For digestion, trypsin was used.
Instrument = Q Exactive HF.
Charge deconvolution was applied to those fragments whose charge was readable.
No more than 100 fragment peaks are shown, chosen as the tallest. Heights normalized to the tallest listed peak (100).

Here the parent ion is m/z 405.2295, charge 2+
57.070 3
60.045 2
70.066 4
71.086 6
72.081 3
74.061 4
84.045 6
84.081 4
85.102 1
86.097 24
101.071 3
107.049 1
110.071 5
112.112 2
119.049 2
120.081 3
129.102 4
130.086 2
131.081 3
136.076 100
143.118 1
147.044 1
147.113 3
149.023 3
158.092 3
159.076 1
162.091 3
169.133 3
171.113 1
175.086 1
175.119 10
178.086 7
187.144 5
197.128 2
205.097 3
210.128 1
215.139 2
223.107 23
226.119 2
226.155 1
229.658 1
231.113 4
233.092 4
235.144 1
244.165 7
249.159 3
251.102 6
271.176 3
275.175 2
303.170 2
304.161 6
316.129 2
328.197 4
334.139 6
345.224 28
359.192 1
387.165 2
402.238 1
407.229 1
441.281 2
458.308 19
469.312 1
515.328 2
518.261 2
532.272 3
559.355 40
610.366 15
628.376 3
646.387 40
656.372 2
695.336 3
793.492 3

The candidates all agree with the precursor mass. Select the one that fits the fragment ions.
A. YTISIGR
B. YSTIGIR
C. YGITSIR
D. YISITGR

B, that is, YSTIGIR. Matched b and y ions stand at 3 for A, 7 for B, 2 for C and 2 for D.

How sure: very strong, 99%
Fragment matches: 60.045 -> Imm-S, 74.061 -> Imm-T, 86.097 -> Imm-L/I, 136.076 -> Imm-Y, 143.118 -> int IG-CO, 158.092 -> y1-NH3, 171.113 -> int IG, 175.119 -> y1, 187.144 -> int TI-CO, 197.128 -> int TI-H2O, 215.139 -> int TI, 223.107 -> a2, 229.658 -> y4(2+), 233.092 -> b2-H2O, 251.102 -> b2, 271.176 -> y2-NH3, 328.197 -> y3-NH3, 334.139 -> b3-H2O, 345.224 -> y3, 359.192 -> int STIG, 441.281 -> y4-NH3, 458.308 -> y4, 559.355 -> y5, 628.376 -> y6-H2O, 646.387 -> y6